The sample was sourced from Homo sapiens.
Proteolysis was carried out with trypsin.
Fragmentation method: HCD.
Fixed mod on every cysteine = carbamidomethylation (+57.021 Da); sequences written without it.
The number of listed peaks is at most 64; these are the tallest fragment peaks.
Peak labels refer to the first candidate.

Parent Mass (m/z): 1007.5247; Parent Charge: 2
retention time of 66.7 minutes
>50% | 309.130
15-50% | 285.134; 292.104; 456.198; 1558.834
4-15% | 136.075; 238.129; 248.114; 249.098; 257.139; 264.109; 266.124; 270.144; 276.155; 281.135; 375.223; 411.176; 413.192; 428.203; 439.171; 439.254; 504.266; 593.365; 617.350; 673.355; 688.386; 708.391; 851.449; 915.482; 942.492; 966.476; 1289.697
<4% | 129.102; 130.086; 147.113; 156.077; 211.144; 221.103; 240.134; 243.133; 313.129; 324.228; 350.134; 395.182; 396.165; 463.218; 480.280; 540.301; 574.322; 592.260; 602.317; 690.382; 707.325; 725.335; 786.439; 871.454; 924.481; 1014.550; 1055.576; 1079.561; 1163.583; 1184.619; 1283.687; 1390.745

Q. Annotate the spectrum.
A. 147.113 (y1), 276.155 (y2), 375.223 (y3), 504.266 (y4), 617.350 (y5), 688.386 (y6), 851.449 (y7), 966.476 (y8), 1079.561 (y9), 1289.697 (y11), 1390.745 (y12), 1558.834 (y14), 309.130 (b2), 456.198 (b3), 725.335 (b6), 1163.583 (b10), 129.102 (y1-H2O), 130.086 (y1-NH3), 292.104 (b2-NH3), 439.171 (b3-NH3), 707.325 (b6-H2O), 281.135 (a2), 428.203 (a3), 211.144 (PL internal), 243.133 (LE internal), 257.139 (HF-CO internal), 270.144 (PAT internal), 285.134 (HF internal), 324.228 (PLL internal), 350.134 (DYA internal), 439.254 (PLLD internal), 463.218 (LDYA internal), 480.280 (PATPL internal), 593.365 (PATPLL internal), 602.317 (PLLDY internal), 673.355 (PLLDYA internal), 136.075 (imm. Y)

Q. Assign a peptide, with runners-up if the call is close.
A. (+43.01)-QHFPATPLLDYALEVEK (99%)

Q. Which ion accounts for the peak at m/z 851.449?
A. Peak m/z 851.449 -> y7: the last 7 residues (YALEVEK), charge 1+.

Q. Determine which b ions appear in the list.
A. b2, b3, b6 and b10.